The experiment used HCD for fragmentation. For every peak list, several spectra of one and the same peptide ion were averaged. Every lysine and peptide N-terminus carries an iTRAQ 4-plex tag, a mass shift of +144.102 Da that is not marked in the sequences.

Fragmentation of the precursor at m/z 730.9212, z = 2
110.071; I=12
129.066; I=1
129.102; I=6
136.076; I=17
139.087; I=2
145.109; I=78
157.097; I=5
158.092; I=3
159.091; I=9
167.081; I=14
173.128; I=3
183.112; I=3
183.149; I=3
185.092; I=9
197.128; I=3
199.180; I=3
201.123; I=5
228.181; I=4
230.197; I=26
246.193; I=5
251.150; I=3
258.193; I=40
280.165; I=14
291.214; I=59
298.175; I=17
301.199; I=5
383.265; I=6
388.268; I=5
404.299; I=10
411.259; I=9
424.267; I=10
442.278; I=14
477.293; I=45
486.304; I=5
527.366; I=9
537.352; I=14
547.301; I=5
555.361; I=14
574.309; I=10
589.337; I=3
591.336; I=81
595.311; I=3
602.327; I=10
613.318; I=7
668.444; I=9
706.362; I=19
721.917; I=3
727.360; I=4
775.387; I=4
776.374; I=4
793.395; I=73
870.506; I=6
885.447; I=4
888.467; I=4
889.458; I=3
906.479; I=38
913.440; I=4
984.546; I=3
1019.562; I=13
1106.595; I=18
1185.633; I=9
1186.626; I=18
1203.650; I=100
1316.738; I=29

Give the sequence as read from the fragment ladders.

The precursor appears at m/z 730.9212 with charge 2+; its neutral mass is 1459.828 Da.

The y ladder begins at 19.018 (water plus a proton) and is read from the C-terminus:
y1 291.214: +272.196 = K(+144.10)
y2 477.293: +186.079 = W
y3 591.336: +114.043 = N
y4 706.362: +115.026 = D
y5 793.395: +87.033 = S
y6 906.479: +113.084 = L/I
y7 1019.562: +113.083 = L/I
y8 1106.595: +87.033 = S
y9 1203.650: +97.055 = P
Taking the last y ion from MH+ leaves 257.19 = L/I with the terminal +144.10

b ions read from the N-terminal end; the starting point is a proton (1.007):
b1 258.193: +257.186 = L/I with the terminal +144.10
b3 442.278: +184.085 = possibly P + S
b4 555.361: +113.083 = L/I
b5 668.444: +113.083 = L/I
b7 870.506: +202.062 = possibly A + M, or C + V, or D + S
b8 984.546: +114.040 = N
Last b ion to whole peptide (MH+, less water): 458.28 = possibly K(+144.10) + W

The peptide comes out as LPSLISDNWK, calculated mass 1459.828 Da. The mass differences alone cannot distinguish L from I.

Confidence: 0.99
Ion assignments: y1+ at 291.214, y2+ at 477.293, y3+ at 591.336, y4+ at 706.362, y5+ at 793.395, y6+ at 906.479, y7+ at 1019.562, y8+ at 1106.595, y9+ at 1203.650, y9++ at 602.327, b1+ at 258.193, b3+ at 442.278, b4+ at 555.361, b5+ at 668.444, b7+ at 870.506, b8+ at 984.546, y3-NH3+ at 574.309, y5-H2O+ at 775.387, y5-NH3+ at 776.374, y6-H2O+ at 888.467, y6-NH3+ at 889.458, y9-H2O+ at 1185.633, y9-NH3+ at 1186.626, b3-H2O+ at 424.267, b4-H2O+ at 537.352, a1+ at 230.197, a4+ at 527.366, precursor-H2O++ at 721.917, int. PS-CO at 157.097, int. PS-H2O at 167.081, int. SL-CO at 173.128, int. SL-H2O at 183.112, int. PS at 185.092, int. SL at 201.123, int. PSL-H2O at 280.165, int. PSL at 298.175, int. PSLI at 411.259, int. PSLISD at 613.318, imm W at 159.091, tag ion at 145.109